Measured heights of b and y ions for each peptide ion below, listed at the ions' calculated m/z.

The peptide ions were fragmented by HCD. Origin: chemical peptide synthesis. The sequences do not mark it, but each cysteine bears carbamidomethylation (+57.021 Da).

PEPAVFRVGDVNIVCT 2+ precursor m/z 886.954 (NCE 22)
227.103 27 b2+
280.096 70 y2+
324.155 1 b3+
379.165 34 y3+
395.193 5 b4+
492.249 4 y4+
494.261 11 b5+
606.292 13 y5+
641.329 19 b6+
641.333 19 b12++
697.875 47 b13++
705.360 9 y6+
747.409 83 b14++
773.906 100 y14++
797.430 8 b7+
820.387 1 y7+
827.424 80 b15++
838.427 3 y15++
877.408 8 y8+
896.499 11 b8+
953.520 5 b9+
976.477 5 y9+
1068.547 13 b10+
1132.578 4 y10+
1167.616 16 b11+
1279.646 10 y11+
1281.659 7 b12+
1378.715 4 y12+
1394.743 26 b13+
1493.811 32 b14+
1546.805 14 y14+

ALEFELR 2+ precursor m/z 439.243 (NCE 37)
175.119 53 y1+
185.128 36 b2+
288.203 72 y2+
417.246 17 y3+
564.314 67 y4+
693.357 100 y5+
806.441 7 y6+

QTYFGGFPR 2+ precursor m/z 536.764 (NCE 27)
175.119 5 y1+
230.114 12 b2+
272.172 15 y2+
340.679 8 y6++
393.177 3 b3+
419.240 5 y3+
422.211 3 y7++
476.262 17 y4+
533.283 100 y5+
540.245 1 b4+
680.352 52 y6+
843.415 48 y7+
944.462 7 y8+

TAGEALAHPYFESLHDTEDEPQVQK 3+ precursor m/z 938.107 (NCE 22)
147.113 21 y1+
173.092 8 b2+
275.171 28 y2+
359.156 15 b4+
374.240 15 y3+
543.277 22 b6+
599.351 48 y5+
614.314 28 b7+
663.302 42 y11++
728.394 45 y6+
751.373 45 b8+
763.360 24 y13++
812.891 43 b15++
843.421 22 y7+
870.405 53 b16++
1031.474 100 y17++
1042.963 47 b19++
1073.511 23 y9+
1100.003 61 y18++
1107.485 58 b20++
1135.522 58 y19++
1188.538 39 y10+
1192.064 26 y20++
1220.040 21 b22++
1227.582 20 y21++
1269.575 34 b23++
1320.614 22 y23++
1325.597 15 y11+
1487.717 18 b14+

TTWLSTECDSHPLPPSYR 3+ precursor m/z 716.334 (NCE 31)
203.103 15 b2+
310.164 3 y5++
338.182 2 y2+
389.182 10 b3+
415.232 1 y7++
425.214 1 y3+
483.761 4 y8++
502.266 2 b4+
522.267 10 y4+
527.277 5 y9++
584.791 2 y10++
589.298 1 b5+
619.320 85 y5+
664.806 12 y11++
729.328 12 y12++
732.404 6 y6+
779.851 23 y13++
823.367 100 y14++
829.457 93 y7+
861.893 2 b15++
879.909 50 y15++
966.516 8 y8+
972.949 20 y16++
1053.548 7 y9+
1168.575 3 y10+
1328.605 4 y11+
1457.648 1 y12+
1558.695 1 y13+
1645.728 2 y14+

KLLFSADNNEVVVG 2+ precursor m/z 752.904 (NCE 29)
175.108 45 y2+
274.176 13 y3+
355.270 10 b3+
445.243 6 b8++
502.264 20 b9++
502.339 18 b4+
566.785 100 b10++
616.320 31 b11++
616.330 31 y6+
660.408 8 b6+
665.854 7 b12++
775.435 7 b7+
889.478 8 b8+
1003.521 23 b9+
1132.563 95 b10+
1231.632 100 b11+
1330.700 50 b12+

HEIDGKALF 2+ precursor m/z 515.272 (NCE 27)
166.086 14 y1+
267.109 55 b2+
279.170 24 y2+
340.672 5 b6++
350.207 2 y3+
376.190 39 b7++
380.193 11 b3+
432.732 100 b8++
478.302 1 y4+
495.220 18 b4+
535.324 11 y5+
552.241 6 b5+
650.351 12 y6+
680.336 29 b6+
751.373 23 b7+
763.435 37 y7+
864.457 6 b8+
892.477 22 y8+